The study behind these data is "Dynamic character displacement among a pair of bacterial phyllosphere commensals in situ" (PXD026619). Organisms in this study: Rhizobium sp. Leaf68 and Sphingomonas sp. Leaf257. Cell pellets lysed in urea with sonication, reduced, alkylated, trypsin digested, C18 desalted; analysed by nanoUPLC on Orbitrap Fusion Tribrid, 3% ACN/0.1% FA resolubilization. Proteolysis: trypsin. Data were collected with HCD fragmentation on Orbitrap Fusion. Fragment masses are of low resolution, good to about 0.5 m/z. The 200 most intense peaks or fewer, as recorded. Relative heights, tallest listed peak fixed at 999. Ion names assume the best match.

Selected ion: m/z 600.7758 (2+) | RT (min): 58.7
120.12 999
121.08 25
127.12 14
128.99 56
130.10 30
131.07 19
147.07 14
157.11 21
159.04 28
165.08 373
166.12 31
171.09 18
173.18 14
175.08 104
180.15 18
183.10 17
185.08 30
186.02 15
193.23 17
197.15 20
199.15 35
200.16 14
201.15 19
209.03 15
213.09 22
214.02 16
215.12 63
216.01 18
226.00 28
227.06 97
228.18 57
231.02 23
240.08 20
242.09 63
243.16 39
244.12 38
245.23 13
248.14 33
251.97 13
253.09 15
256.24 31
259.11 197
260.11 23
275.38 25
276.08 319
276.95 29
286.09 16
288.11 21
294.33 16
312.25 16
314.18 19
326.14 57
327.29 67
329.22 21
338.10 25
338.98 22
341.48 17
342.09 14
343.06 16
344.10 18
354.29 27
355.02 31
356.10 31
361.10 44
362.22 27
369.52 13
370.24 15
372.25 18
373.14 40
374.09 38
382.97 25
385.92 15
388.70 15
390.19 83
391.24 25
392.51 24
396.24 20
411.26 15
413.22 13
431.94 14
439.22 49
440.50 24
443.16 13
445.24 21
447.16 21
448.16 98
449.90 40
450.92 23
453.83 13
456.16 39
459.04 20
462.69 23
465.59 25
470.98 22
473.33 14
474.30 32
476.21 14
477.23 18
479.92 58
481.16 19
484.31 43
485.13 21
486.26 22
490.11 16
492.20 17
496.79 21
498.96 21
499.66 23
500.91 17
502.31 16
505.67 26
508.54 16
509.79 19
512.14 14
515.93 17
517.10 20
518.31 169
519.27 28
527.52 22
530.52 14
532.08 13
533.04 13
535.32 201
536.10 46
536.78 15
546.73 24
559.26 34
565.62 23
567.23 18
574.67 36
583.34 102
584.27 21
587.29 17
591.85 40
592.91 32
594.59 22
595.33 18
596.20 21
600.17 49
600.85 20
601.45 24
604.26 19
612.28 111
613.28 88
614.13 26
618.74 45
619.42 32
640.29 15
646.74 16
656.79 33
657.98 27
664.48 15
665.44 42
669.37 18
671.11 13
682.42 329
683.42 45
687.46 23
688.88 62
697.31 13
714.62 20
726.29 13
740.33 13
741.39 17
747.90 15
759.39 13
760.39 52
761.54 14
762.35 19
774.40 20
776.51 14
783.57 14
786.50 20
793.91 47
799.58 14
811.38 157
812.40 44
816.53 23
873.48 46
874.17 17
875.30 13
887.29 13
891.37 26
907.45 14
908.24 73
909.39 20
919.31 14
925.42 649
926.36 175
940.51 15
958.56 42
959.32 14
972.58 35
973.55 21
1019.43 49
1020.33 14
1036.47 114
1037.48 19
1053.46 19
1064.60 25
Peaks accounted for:
mz,ion
175.08,y1
361.10,y2
448.16,y3
535.32,y4
682.42,y5
811.38,y6
925.42,y7
276.08,b2
390.19,b3
157.11,y1-H2O
1036.47,y8-NH3
259.11,b2-NH3
373.14,b3-NH3
248.14,a2
518.31,y4-NH3 or y8-H2O^2
159.04,imm. W
391.24,b3 M+1
683.42,y5 M+1
926.36,y7 M+1
1037.48,y8-NH3 M+1
ID: FQNEFSSWR (99%)
Molecular formula: C55H73N15O16; Monoisotopic mass: 1199.5360 Da; Precursor error: +0.9 ppm; Matched intensity: 32%; Bonds covered: 7 of 8; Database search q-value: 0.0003; Protein match: DUF2171 domain-containing protein (N4G62_07690, A0ABU5LPN5); Residues: 260-268; Neutral mass: 1199.537 Da; Stretches of unproven order: F1-Q2